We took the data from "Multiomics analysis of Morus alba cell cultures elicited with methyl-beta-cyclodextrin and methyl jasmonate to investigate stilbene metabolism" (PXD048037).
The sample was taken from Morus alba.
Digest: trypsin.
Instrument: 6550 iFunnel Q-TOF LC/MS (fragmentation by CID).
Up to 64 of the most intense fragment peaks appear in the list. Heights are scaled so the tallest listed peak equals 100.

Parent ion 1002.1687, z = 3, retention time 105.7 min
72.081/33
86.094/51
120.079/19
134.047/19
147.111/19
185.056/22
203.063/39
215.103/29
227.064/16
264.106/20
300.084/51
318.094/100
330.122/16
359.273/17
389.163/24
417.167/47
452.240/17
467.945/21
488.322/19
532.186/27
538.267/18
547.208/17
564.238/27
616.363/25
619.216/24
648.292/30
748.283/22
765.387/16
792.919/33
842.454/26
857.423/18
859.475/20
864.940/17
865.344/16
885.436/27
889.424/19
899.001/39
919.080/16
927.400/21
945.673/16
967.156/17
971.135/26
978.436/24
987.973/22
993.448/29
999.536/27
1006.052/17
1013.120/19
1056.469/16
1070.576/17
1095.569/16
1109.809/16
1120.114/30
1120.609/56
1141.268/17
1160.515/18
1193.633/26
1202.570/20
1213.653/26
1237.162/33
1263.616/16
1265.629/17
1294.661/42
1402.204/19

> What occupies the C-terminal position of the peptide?
K = lysine.

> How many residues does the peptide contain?
Residues: 27.

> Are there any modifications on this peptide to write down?
No, none to report.

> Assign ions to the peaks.
y1 +K 147.111, y5 616.363, y8 +SGV 859.475, y11 +PWA 1213.653, y14²⁺ +NEK 792.919, y15²⁺ +V 842.454, y16²⁺ +L 899.001, y18²⁺ +DV 1006.052, y19²⁺ +E 1070.576, y20²⁺ +V 1120.114, y21²⁺ +F 1193.633, y22²⁺ +S 1237.162, y23²⁺ +D 1294.661, b2 +DS 203.063, b3 +D 318.094, b4 +V 417.167, b5 +D 532.186, b6 +S 619.216, b8 +FV 865.344, b2-H2O 185.056, b3-H2O 300.084, b7-H2O 748.283, a4 389.163, internal-DV 215.103, imm(V) 72.081, imm(L/I) 86.094, imm(F) 120.079, y20²⁺ iso1 1120.609

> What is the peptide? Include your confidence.
DSDVDSFVEDVLVNEKPWASGVQEVLK
Estimated probability: 0.99

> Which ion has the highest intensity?
The identity of the m/z 318.094 peak is b3: the first 3 residues (DSD), charge 1+.

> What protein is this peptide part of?
Altered inheritance of mitochondria protein 32 (L484_020571, W9SPZ8, Morus notabilis), residues 165 to 191.